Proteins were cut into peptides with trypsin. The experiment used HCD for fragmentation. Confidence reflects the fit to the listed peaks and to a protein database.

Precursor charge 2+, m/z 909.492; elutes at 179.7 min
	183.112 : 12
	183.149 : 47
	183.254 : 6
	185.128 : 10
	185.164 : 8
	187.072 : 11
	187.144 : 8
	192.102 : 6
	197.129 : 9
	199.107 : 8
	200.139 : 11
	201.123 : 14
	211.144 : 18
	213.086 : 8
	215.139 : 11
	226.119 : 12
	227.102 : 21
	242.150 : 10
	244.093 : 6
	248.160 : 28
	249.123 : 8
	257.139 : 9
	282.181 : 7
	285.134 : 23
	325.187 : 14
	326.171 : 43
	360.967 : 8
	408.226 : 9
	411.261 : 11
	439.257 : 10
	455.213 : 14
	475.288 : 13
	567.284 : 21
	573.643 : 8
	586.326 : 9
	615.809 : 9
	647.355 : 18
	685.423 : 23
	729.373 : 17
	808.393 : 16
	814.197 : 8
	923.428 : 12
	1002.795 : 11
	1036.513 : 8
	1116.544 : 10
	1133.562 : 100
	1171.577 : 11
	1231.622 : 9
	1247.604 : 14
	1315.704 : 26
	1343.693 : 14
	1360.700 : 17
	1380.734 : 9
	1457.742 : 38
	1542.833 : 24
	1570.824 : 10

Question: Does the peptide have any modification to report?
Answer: No, there is none to report.

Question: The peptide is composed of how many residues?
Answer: 15 residues.

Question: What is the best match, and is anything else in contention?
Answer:
1. PLDIFFREDPINITK 99%

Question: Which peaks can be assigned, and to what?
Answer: 1133.56 b9, 183.15 a2, 326.17 b3, 1457.74 b12, 248.16 y2, 1315.70 a11, 1542.83 a13, 685.42 y6, 567.28 b9(2+), 211.14 b2, 729.37 b12(2+), 1343.69 b11, 455.21 internal EDPI, 325.19 internal PIN, 475.29 y4, 215.14 internal IT, 411.26 a4, 1116.54 b9-17, 1570.82 b13, 439.26 b4, 408.23 internal IFF, 197.13 internal IT-18, 615.81 b10(2+), 586.33 b5, 187.14 internal IT-28, 213.09 internal DP

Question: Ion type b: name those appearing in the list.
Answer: b2, b3, b4, b5, b9, b10, b11, b12 and b13.

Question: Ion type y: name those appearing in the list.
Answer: y2, y4 and y6.

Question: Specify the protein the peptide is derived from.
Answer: arsenite-transporting ATPase (CT0980, Q8KDR5), residues 311 to 325.